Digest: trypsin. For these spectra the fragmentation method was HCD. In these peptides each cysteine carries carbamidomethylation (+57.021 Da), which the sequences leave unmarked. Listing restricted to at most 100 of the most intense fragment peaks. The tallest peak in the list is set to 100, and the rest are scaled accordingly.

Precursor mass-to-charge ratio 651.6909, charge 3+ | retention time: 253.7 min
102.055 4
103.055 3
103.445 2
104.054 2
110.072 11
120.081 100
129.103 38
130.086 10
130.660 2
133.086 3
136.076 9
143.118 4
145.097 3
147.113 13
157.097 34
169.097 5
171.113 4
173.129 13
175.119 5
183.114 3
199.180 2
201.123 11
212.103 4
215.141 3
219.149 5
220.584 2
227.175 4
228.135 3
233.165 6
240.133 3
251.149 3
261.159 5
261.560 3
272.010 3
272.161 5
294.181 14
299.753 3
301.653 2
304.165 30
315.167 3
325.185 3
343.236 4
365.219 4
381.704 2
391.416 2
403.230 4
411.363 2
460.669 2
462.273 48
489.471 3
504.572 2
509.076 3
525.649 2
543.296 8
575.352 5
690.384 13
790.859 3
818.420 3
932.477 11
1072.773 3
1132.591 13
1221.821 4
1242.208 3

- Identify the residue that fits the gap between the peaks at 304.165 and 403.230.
  The two peaks differ by 99.065; this matches valine (V), residue mass 99.068.

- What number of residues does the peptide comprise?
  Peptide length = 17 residues.

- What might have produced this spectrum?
  [Carbamyl]-LFVTGLFSLNQDIPAFK (secure, 99%)

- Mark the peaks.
  120.08 F immonium, 129.10 a1, 130.09 y1-NH3, 143.12 internal GL-CO, 147.11 y1, 157.10 b1, 169.10 internal PA, 171.11 internal GL, 173.13 internal VT-CO, 183.11 y3++, 201.12 internal VT, 228.14 internal LN, 233.17 internal LF-CO, 261.16 internal LF, 272.16 internal TGL, 294.18 y2, 304.17 b2, 315.17 internal SLN, 365.22 y3, 403.23 b3, 462.27 y4, 543.30 b5-H2O, 575.35 y5, 690.38 y6, 932.48 y8, 1132.59 y10